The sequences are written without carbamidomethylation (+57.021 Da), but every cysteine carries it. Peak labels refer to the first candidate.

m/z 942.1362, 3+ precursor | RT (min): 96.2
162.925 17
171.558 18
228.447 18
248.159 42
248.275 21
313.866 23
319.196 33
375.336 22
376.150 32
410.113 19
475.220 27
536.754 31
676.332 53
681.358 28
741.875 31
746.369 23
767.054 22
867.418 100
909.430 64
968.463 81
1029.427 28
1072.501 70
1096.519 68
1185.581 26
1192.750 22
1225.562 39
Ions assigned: y2 = 248.159 | y3 = 319.196 | y6 = 681.358 | y8 = 867.418 | y9 = 968.463 | y11 = 1096.519 | y12 = 1225.562 | b3 = 376.150 | b4 = 475.220 | b7 = 746.369 | b8 = 909.430 | b9 = 1072.501 | b10 = 1185.581
Sequences that fit:
1. LDM[+15.9949]VTGLYYLTTLVEGATGEYQAATK (confidence 99%)
Calculated monoisotopic mass: 2823.3888 Da
Explained intensity: 66%
Bonds covered: 13 of 25
From protein: DNA-directed RNA polymerase subunit beta' (rpoC, A0QS66)
Species: Mycolicibacterium smegmatis

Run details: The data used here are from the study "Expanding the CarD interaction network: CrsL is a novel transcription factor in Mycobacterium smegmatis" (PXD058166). The sample was sourced from Mycolicibacterium smegmatis. Sample details: material: cells; genotype: CarD-FLAG; treatment: anhydrotetracycline induction; dose: 1 ng/mL anhydrotetracycline; time: exponential phase (6 h); medium: Middlebrook 7H9 with 0.2% glycerol and 0.05% Tween 80; extract: anti-FLAG immunoprecipitation eluate. Protein cleavage by trypsin. Instrument = Orbitrap Fusion Lumos; fragmentation = HCD.